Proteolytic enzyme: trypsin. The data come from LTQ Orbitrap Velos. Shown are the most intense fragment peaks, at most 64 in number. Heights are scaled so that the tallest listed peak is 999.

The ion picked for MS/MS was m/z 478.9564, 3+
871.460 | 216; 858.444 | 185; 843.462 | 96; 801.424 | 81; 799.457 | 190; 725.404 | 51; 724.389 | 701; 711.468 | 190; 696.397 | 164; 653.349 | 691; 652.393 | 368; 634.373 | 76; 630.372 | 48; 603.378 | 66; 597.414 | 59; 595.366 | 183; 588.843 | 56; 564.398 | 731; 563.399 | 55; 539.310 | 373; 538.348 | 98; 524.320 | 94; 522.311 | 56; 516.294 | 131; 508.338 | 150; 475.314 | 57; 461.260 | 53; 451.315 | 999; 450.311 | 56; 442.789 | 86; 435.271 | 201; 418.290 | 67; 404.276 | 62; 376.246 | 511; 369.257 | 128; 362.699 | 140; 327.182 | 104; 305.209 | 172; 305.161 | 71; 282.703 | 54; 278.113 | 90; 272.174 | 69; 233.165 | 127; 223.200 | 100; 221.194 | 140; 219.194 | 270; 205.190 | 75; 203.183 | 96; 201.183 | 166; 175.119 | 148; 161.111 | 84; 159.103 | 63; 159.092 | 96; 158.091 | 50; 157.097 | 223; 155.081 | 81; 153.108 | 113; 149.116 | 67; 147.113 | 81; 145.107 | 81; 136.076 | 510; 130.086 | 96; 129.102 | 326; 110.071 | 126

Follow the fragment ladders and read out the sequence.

Precursor (3+) at m/z 478.9564: neutral mass 1433.847 Da.

y ladder as read from the C-terminus, with water plus a proton (19.018) as the base:
y1 451.315: +432.297 = K(+304.21)
y2 564.398: +113.083 = L/I
y3 711.468: +147.070 = F
Delta mass, final y ion to intact peptide (MH+): 723.39 = residues left unassigned

The b-ion series, read from the N-terminus, with a start of 1.007 (one proton):
b1 376.246: +375.239 = A with the terminal +304.21
b2 539.310: +163.064 = Y
b3 653.349: +114.039 = N
b4 724.389: +71.040 = A
b5 871.460: +147.071 = F
Gap from the last b ion to MH+ - H2O: 545.38 = a gap that may be K(+304.21) + L/I (this step gives no order)

The matched peptide is (+304.21)-AYNAFLK(+304.21), calculated mass 1433.849 Da. The steps do not tell L from I, so the letters chosen there are not shown by the ladders.

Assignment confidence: 0.99
Explained peaks: 136.076 [Y immonium]; 278.113 [int YN]; 282.703 [y2 2+]; 305.209 [tag ion]; 376.246 [b1]; 451.315 [y1]; 539.310 [b2]; 564.398 [y2]; 653.349 [b3]; 696.397 [a4]; 711.468 [y3]; 724.389 [b4]; 843.462 [a5]; 871.460 [b5]